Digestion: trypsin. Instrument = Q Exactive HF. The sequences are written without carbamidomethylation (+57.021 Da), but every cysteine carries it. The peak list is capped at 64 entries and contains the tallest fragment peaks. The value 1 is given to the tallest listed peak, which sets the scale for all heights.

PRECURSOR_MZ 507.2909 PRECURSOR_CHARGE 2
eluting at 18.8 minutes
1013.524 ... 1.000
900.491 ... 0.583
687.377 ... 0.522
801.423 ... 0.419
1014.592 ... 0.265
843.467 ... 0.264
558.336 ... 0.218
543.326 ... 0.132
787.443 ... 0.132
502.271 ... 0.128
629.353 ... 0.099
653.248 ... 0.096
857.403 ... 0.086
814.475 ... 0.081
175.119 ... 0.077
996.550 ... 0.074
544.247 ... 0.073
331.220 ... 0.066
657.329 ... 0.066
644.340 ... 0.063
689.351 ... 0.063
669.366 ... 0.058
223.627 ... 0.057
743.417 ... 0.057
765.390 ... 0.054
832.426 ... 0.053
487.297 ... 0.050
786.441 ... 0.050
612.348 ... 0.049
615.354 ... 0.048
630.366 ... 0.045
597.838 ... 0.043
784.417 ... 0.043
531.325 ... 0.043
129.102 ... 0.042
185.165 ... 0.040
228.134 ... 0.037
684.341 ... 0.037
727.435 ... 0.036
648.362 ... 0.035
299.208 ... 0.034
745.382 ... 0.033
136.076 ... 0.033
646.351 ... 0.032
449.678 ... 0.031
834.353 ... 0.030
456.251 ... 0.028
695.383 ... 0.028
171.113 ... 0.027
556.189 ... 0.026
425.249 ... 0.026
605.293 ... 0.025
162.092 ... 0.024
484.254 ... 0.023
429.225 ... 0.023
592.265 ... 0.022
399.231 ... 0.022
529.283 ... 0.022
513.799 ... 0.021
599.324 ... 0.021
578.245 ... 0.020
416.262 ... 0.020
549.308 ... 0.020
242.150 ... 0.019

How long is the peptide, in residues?
Residues: 10.

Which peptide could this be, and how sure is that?
  LGGVEAALQR | firm

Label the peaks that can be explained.
171.113 is b_2, 175.119 is y_1, 228.134 is b_3, 399.231 is y_3-NH3, 416.262 is y_3, 487.297 is y_4, 558.336 is y_5, 669.366 is y_6-H2O, 687.377 is y_6, 786.441 is y_7, 843.467 is y_8, 900.491 is y_9

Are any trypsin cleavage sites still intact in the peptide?
Missed sites: 0.